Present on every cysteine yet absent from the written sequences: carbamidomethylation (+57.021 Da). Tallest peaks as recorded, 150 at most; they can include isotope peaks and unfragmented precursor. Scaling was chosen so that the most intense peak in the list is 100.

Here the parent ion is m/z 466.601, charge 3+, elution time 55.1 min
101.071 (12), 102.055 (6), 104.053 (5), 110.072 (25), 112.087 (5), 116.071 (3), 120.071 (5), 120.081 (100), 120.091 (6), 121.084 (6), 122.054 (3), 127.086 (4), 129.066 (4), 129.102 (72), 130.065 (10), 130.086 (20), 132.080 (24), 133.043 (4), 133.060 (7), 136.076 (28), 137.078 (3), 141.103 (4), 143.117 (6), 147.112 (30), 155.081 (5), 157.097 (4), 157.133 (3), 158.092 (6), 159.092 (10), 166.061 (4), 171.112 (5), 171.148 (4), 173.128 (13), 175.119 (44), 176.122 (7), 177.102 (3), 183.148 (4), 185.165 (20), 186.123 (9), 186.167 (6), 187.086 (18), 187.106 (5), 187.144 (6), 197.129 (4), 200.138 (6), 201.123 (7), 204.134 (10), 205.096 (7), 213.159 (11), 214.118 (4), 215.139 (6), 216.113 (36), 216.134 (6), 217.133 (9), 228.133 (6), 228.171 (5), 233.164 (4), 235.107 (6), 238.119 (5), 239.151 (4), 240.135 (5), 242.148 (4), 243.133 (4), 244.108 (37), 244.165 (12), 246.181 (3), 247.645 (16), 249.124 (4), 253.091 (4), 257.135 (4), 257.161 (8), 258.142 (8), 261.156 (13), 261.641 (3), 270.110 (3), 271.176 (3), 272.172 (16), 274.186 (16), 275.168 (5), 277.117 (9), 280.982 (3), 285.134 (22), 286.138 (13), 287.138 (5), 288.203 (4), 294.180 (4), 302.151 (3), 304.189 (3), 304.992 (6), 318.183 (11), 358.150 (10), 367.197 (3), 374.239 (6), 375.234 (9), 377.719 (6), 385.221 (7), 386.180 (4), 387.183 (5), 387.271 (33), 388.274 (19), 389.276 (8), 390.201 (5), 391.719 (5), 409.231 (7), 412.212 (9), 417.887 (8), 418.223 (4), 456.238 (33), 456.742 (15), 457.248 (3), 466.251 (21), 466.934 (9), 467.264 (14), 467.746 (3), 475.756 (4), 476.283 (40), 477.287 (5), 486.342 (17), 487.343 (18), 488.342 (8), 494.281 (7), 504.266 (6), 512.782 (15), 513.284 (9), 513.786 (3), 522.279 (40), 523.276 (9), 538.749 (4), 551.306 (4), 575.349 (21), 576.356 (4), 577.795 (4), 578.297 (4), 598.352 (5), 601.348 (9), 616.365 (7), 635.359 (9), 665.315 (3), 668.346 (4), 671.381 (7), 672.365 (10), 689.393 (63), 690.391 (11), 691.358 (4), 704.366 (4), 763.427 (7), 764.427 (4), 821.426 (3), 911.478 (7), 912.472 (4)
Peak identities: 147.112 (y1 +K); 275.168 (y2 +Q); 374.239 (y3 +V); 244.165 (y4(2+) +L); 616.365 (y5 +E); 763.427 (y6 +F); 385.221 (b3 +IRD); 522.279 (b4 +H); 261.641 (b4(2+)); 635.359 (b5 +L); 318.183 (b5(2+)); 391.719 (b6(2+) +F); 911.478 (b7 +E); 456.238 (b7(2+)); 512.782 (b8(2+) +L); 129.102 (y1-18); 130.086 (y1-17); 257.161 (y2-18); 258.142 (y2-17); 598.352 (y5-18); 127.086 (b2-17(2+)); 504.266 (b4-18); 494.281 (a4); 390.201 (int(LFE)); 101.071 (imm Q); 102.055 (imm E); 110.072 (imm H); 112.087 (imm R-17); 120.081 (imm F); 121.084 (imm F+i); 456.742 (b7(2+)+i); 457.248 (b7(2+)+2i); 513.284 (b8(2+)+i); 513.786 (b8(2+)+2i); 764.427 (y6+i)
Ranking:
#1 IRDHLFELVQK (0.99)
Modifications: none
Intensity explained: 33%
Backbone bonds with an ion: 8 of 10
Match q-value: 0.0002

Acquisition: Proteolysis: trypsin. Acquisition: HCD on Q Exactive HF-X.